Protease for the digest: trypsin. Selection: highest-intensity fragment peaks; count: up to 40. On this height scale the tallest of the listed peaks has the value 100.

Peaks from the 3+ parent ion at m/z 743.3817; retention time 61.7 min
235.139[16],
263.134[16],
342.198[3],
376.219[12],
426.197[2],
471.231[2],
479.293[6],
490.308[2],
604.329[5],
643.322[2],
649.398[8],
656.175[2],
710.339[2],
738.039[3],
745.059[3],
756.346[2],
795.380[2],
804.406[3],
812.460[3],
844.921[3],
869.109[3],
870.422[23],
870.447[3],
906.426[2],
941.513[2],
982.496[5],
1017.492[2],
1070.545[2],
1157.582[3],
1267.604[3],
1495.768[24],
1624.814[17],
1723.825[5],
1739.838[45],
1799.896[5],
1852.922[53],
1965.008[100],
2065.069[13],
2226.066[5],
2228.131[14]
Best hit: YVILDEPIQSEEYGIGFKK (confidence 99%)
Modifications: none
Matched intensity: 59%
Backbone bonds with an ion: 12 of 18
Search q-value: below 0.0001
Precursor neutral mass: 2227.123 Da
Fragment annotation:
y4: 479.293
y6: 649.398
y7: 812.460
y9: 1070.545
y10: 1157.582
y11 2+: 643.322
y13: 1495.768
y14: 1624.814
y15: 1739.838
y15 2+: 870.422
y16: 1852.922
y18: 2065.069
b2: 263.134
b3: 376.219
b5: 604.329
p: 2228.131
internal-ILD: 342.198